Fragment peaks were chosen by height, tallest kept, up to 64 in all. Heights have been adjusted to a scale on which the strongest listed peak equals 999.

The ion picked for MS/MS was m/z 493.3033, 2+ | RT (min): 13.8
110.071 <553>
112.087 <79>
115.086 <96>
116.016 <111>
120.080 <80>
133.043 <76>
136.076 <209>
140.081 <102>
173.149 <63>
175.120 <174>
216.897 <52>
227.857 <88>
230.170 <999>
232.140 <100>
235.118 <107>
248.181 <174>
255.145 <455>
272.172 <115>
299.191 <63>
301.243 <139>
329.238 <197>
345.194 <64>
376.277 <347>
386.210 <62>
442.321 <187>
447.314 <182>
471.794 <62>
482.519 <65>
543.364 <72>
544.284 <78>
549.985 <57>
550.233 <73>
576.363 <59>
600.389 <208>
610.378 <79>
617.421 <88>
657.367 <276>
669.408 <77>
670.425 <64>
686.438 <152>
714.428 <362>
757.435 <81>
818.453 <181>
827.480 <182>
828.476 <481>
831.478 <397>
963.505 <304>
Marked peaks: 175.12 [y1 +R], 272.17 [y2 +P], 386.21 [y3 +N], 544.28 [y5 +TG], 657.37 [y6 +L], 329.24 [b1 +[TMT6plex]-V], 442.32 [b2 +L], 543.36 [b3 +T], 600.39 [b4 +G], 714.43 [b5 +N], 255.15 [y2-NH3], 301.24 [a1], 686.44 [a5], 112.09 [R-NH3 immonium], 230.17 [cleaved tag]
Interpretation: [TMT6plex]-VLTGNPR
Match probability: 98%
PTMs: a TMT 6/10/11-plex tag on the N-terminus | Elemental formula: C40[13C]4H77N12[15N]O12 | Theoretical neutral mass: 984.5919 Da | Precursor error: +0.1 ppm | Source protein: Pigment epithelium-derived factor (SERPINF1, P36955) | Location: 168-174 | Organism: Homo sapiens | Observed mass: 984.592 Da | Order not shown by the fragments: none

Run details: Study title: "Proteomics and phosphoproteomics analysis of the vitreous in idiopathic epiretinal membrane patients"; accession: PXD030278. The sample was taken from Homo sapiens. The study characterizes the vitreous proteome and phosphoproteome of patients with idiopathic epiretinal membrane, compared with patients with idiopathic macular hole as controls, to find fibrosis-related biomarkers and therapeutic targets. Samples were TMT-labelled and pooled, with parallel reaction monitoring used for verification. Experimental condition: material: vitreous humor. Digestion: trypsin. Fragmentation was carried out by HCD, with Orbitrap Exploris 480 as the instrument.